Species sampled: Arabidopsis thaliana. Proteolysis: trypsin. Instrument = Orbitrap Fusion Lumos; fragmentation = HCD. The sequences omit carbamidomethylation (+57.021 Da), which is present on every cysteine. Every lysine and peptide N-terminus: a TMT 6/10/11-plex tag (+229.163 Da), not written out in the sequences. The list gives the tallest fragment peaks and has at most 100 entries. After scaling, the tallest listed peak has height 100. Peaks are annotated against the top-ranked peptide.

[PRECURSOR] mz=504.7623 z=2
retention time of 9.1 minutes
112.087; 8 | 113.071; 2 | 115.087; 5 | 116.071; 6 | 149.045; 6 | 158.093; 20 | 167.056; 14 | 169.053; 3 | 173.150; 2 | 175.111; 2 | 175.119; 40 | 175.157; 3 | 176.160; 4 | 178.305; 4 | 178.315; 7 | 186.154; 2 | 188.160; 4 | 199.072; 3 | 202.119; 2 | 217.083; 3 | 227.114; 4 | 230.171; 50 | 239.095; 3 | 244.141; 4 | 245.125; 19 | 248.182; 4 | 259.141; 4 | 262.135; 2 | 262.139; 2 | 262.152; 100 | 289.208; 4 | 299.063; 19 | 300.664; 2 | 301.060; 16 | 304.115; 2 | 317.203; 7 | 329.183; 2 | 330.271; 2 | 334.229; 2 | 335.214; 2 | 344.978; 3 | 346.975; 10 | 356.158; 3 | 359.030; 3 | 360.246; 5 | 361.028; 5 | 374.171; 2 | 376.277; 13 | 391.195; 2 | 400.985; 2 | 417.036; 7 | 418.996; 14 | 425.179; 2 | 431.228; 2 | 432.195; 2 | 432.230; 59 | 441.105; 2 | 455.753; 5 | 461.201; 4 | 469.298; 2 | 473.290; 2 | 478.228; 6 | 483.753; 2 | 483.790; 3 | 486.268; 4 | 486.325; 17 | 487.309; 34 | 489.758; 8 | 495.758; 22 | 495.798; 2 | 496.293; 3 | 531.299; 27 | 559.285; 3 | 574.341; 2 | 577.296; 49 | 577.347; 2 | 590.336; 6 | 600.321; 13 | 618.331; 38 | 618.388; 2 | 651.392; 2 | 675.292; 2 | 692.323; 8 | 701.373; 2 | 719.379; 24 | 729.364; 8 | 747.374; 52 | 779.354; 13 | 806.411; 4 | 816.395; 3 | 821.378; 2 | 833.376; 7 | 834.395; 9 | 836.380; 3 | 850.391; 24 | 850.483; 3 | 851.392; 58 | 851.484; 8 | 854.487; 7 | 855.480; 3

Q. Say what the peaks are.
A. 112.087 (immonium R-NH3), 158.093 (y1-NH3), 175.119 (y1), 199.072 (internal SE-H2O), 217.083 (internal SE), 230.171 (whole tag), 244.141 (y2-H2O), 245.125 (y2-NH3), 262.152 (y2), 289.208 (a1), 304.115 (internal SES), 317.203 (b1), 374.171 (y3-NH3), 391.195 (y3), 432.230 (b2), 461.201 (y4-NH3), 478.228 (y4), 495.758 (p-H2O++), 531.299 (b3), 559.285 (y5-H2O), 577.296 (y5), 590.336 (a4), 600.321 (b4-H2O), 618.331 (b4), 675.292 (y6-NH3), 692.323 (y6), 719.379 (a5), 729.364 (b5-H2O), 747.374 (b5), 816.395 (b6-H2O)

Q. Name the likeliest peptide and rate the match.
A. SDVSESR, probability 99%

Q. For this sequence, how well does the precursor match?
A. Expected m/z 504.7616; deviation +1.4 ppm.

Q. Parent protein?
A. Flavin-containing monooxygenase FMO GS-OX-like 4 (At1g62600, Q94BV5), residues 97 to 103.